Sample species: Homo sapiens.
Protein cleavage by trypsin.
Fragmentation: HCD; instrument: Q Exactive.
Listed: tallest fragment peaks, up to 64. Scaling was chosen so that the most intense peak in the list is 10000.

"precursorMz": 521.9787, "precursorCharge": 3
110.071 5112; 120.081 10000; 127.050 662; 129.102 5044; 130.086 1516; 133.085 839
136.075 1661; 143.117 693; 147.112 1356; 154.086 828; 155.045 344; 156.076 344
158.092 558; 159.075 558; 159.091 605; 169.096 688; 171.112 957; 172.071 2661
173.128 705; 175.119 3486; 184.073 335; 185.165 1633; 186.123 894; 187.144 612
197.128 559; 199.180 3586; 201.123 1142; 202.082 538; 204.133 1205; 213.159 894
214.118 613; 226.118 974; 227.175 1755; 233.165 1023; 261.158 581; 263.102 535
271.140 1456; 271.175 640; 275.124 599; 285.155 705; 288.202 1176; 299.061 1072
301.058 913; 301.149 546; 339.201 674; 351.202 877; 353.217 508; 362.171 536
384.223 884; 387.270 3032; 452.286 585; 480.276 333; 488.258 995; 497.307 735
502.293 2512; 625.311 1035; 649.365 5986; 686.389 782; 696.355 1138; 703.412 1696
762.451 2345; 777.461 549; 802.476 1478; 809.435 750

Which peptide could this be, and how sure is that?
KFLLSNVLFDVLR
Estimated probability: 99%

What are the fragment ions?
m/z 175.119: y1
m/z 288.202: y2
m/z 387.270: y3
m/z 502.293: y4
m/z 649.365: y5
m/z 762.451: y6
m/z 703.412: b6
m/z 802.476: b7
m/z 158.092: y1-NH3
m/z 271.175: y2-NH3
m/z 186.123: b3-H2O++
m/z 686.389: b6-NH3
m/z 301.149: internal-SNV
m/z 362.171: internal-FDV
m/z 120.081: imm(F)

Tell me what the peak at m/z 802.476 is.
m/z 802.476 corresponds to b7, i.e. the first 7 residues (KFLLSNV), charge 1+.